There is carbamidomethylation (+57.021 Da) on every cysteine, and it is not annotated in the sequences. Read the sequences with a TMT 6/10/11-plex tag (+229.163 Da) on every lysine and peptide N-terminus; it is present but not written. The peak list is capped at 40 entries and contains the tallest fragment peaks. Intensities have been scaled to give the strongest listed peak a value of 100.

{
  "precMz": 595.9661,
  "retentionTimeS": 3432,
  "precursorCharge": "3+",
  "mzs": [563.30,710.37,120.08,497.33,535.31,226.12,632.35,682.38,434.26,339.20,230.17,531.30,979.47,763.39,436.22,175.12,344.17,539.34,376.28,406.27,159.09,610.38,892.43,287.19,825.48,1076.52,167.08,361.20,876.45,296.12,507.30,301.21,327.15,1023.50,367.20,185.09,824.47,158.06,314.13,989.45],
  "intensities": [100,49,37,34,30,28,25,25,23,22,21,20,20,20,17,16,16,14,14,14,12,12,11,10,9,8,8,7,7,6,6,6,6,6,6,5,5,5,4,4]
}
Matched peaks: 175.12 y1, 361.20 y2, 531.30 y4, 632.35 y5, 763.39 y6, 892.43 y7, 979.47 y8, 1076.52 y9, 287.19 b1, 434.26 b2, 563.30 b3, 710.37 b4, 1023.50 b7, 344.17 y2-NH3, 876.45 b6-H2O, 406.27 a2, 535.31 a3, 682.38 a4, 167.08 int. PS-H2O, 185.09 int. PS, 296.12 int. PSE-H2O, 314.13 int. PSE, 120.08 immonium F, 159.09 immonium W, 230.17 intact tag
Leading candidate: GFEFPSEMTGIWR
Assignment confidence: 0.99
PTMs: only the fixed ones
Chemical formula: C80[13C]4H121N18[15N]O22S
Monoisotopic mass: 1784.8759 Da
From protein: Chloride intracellular channel protein 6 (Clic6, Q811Q2)
Neutral mass: 1784.876 Da
Stretches of unproven order: G10-I11

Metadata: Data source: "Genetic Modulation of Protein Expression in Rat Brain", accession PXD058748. organism=Rattus norvegicus. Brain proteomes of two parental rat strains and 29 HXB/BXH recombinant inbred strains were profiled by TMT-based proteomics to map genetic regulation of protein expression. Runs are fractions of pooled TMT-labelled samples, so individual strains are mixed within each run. Recorded for this sample: material: whole brain. Cleaved with trypsin. Precursors were fragmented using HCD; instrument: Orbitrap Fusion.